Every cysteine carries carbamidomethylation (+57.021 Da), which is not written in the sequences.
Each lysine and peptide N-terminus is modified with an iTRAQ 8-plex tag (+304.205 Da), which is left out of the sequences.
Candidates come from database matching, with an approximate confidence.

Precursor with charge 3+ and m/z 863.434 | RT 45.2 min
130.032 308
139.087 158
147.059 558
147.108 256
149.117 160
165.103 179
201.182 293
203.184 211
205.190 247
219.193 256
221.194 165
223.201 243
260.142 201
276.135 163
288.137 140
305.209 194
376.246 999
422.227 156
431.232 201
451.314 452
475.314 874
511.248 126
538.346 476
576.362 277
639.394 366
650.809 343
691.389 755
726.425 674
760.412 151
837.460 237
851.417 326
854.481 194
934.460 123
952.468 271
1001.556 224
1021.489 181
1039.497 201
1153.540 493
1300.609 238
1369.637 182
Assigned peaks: none
Putative IDs: no reliable match
Observed mass: 2587.280 Da

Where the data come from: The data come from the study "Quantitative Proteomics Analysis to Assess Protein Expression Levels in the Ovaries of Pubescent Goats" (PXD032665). The sample derives from Capra hircus. Sample details: strain: Anhui white goat; material: ovary; itraq mix: prepubertal and pubertal ovaries. The peptides result from digestion with trypsin. Acquisition instrument: Q Exactive HF.